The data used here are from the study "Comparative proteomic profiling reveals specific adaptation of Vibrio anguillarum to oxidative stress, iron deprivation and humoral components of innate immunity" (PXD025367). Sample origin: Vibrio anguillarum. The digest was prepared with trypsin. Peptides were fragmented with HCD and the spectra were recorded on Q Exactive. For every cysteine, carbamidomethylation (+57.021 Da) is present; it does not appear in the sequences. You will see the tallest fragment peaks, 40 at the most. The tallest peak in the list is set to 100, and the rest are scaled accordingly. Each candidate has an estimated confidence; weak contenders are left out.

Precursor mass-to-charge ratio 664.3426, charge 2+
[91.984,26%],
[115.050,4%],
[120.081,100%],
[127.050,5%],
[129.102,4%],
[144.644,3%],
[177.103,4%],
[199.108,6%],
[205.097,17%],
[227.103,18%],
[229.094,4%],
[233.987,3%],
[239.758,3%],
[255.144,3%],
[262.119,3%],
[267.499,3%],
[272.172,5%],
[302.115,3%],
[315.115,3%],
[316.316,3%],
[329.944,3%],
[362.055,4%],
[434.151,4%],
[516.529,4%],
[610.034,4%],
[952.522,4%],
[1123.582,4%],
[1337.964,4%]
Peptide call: FGGNPEAAAQLPR - 0.90
Modifications: none | Molecular formula: C58H90N18O18 | Monoisotopic mass: 1326.6680 Da | Cleavages seen: 4 of 12 | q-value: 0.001 | Protein match: Trigger factor (tig, A0A191W2Z4) | Protein positions: 322-334
What each peak is: 115.05 = int. GG | 120.08 = imm. F | 177.10 = a2 | 199.11 = int. PE-28 | 205.10 = b2 | 227.10 = int. PE | 229.09 = int. GGN | 255.14 = y2-17 | 262.12 = b3 | 272.17 = y2 | 952.52 = y9 | 1123.58 = y11